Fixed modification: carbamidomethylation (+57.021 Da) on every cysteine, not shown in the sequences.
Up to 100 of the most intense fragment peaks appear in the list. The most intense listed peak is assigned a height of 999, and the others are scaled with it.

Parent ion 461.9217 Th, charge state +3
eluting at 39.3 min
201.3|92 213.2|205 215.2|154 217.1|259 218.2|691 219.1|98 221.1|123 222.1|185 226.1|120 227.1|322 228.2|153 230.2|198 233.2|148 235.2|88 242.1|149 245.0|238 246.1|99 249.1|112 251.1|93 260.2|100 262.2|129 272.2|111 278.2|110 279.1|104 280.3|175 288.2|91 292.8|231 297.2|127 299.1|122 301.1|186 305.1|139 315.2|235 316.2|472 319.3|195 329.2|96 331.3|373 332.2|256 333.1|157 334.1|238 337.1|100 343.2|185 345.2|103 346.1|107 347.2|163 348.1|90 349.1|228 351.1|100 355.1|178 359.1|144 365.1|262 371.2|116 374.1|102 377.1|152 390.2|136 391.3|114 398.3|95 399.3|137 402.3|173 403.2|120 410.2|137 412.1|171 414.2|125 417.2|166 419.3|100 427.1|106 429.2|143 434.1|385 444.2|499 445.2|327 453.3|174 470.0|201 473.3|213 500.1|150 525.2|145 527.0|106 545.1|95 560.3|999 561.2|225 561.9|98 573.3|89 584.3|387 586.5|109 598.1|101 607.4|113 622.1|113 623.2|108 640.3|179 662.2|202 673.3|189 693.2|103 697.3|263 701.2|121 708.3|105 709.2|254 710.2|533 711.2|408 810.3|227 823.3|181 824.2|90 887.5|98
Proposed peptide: LGPAADDAISAAIAK - 99%
Mods: none
Error: +2.0 ppm
Matched intensity: 21%
Backbone bonds with an ion: 10 of 14
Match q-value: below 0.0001
Protein match: Acetolactate synthase (alsS, Q04789)
Organism: Bacillus subtilis
Precursor neutral mass: 1382.743 Da
Order taken from the database: L1-G2, P3-A5, A14-K15
Fragment assignments: 560.3 (y6); 218.2 (y2); 584.3 (b13^2); 331.3 (y3); 561.2 (y6 13C); 473.3 (y5); 673.3 (y7); 640.3 (b7); 402.3 (y4); 525.2 (b6); 410.2 (b5); 607.4 (y13^2)

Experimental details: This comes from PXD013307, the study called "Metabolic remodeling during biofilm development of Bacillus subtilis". Sample organism: Bacillus subtilis subsp. subtilis NCIB 3610 = ATCC 6051 = DSM 10. Conditions of this sample: strain: NCIB 3610; material: pellicle biofilm cells; time: 28 h. Proteolysis: trypsin. For these spectra the fragmentation method was HCD. Expect fragment mass errors of up to 0.5 m/z.